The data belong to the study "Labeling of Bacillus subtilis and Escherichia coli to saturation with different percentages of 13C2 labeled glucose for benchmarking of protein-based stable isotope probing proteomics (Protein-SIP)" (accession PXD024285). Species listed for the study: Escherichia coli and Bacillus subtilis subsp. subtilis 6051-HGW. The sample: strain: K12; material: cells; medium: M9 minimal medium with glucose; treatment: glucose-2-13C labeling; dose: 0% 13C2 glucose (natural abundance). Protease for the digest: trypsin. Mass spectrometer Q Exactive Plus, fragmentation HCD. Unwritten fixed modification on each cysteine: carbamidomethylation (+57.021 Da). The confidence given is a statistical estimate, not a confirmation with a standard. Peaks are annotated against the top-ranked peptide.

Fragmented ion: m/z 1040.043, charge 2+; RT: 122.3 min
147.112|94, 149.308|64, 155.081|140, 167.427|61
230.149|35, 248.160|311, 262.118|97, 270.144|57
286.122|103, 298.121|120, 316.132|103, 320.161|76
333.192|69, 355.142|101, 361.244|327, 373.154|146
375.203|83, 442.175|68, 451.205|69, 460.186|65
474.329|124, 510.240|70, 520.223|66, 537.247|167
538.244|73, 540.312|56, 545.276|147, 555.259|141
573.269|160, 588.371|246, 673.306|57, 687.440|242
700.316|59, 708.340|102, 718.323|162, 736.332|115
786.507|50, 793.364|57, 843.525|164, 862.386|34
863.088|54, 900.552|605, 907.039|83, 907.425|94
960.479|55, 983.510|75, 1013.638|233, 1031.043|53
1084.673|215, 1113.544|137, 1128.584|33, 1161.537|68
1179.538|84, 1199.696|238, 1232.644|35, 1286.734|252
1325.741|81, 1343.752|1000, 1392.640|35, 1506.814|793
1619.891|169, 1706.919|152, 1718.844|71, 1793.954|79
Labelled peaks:
| m/z | ion |
|---|---|
| 147.112 | y1 +K |
| 248.160 | y2 +T |
| 361.244 | y3 +I |
| 474.329 | y4 +I |
| 588.371 | y5 +N |
| 687.440 | y6 +V |
| 786.507 | y7 +V |
| 843.525 | y8 +G |
| 900.552 | y9 +G |
| 1013.638 | y10 +L |
| 1084.673 | y11 +A |
| 1199.696 | y12 +D |
| 1286.734 | y13 +S |
| 1343.752 | y14 +G |
| 1506.814 | y15 +Y |
| 1619.891 | y16 +L |
| 1706.919 | y17 +S |
| 1793.954 | y18 +S |
| 155.081 | b2 +GP |
| 286.122 | b3 +M |
| 373.154 | b4 +S |
| 460.186 | b5 +S |
| 573.269 | b6 +L |
| 736.332 | b7 +Y |
| 793.364 | b8 +G |
| 1179.538 | b12 |
| 1392.640 | b15 +GGV |
| 1718.844 | b18 +VNI |
| 230.149 | y2-H2O |
| 1325.741 | y14-H2O |
| 355.142 | b4-H2O |
| 442.175 | b5-H2O |
| 555.259 | b6-H2O |
| 718.323 | b7-H2O |
| 862.386 | b9-H2O |
| 1161.537 | b12-H2O |
| 545.276 | a6 |
| 708.340 | a7 |
| 1031.043 | precursor-H2O++ |
| 298.121 | internal PMS-H2O |
| 316.132 | internal PMS |
Rank 1: GPMSSLYGSDALGGVVNIITK
How sure: almost certain, 99%
Monoisotopic mass: 2078.0718 Da | Intensity explained: 82% | Taxon: Escherichia coli | Order not shown by the fragments: G1-P2